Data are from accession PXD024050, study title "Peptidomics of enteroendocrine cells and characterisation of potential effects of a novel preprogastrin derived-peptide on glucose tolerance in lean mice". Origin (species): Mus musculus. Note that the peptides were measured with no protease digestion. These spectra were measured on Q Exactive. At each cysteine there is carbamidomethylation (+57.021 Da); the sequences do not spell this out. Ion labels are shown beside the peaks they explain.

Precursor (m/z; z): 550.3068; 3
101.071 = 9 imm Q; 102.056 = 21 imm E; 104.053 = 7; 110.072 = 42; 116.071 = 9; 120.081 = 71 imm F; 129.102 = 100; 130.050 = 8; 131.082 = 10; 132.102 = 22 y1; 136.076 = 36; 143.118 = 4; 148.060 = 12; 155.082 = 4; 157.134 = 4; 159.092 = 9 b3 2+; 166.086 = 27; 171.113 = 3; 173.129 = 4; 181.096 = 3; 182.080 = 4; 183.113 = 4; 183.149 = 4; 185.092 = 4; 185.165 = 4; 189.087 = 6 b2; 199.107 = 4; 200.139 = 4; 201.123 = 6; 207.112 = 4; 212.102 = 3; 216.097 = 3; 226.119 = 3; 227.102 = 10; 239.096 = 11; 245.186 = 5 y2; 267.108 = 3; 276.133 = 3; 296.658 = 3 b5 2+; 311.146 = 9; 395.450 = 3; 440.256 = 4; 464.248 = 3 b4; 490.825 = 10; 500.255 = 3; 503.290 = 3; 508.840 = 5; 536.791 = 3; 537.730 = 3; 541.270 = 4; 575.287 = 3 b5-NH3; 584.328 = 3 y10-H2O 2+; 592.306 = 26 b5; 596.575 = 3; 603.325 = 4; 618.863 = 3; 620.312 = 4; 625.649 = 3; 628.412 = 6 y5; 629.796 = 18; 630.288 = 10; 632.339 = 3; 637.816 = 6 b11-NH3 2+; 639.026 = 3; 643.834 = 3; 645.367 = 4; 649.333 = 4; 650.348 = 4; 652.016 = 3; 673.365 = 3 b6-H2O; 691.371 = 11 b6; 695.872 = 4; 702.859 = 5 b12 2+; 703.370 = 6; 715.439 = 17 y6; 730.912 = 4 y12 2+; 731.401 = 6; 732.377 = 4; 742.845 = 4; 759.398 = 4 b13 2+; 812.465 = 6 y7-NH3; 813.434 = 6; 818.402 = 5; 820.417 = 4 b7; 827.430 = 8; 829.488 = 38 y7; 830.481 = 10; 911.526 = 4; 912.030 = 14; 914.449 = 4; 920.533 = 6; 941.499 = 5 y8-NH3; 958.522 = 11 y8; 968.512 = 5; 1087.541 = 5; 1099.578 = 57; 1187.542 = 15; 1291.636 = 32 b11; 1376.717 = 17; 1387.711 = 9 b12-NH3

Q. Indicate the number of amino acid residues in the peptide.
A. Residues: 14.

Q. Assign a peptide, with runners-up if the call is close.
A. STKFQVENSNRLLL, 0.99

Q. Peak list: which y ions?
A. y1, y2, y5, y6, y7, y8 and y12.

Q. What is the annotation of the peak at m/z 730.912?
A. The m/z 730.912 peak is y12 2+, meaning the last 12 residues (KFQVENSNRLLL), charge 2+.

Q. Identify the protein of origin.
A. Alpha-2-macroglobulin (A2M, Q7SIH1, Bos taurus), residues 1324 to 1337.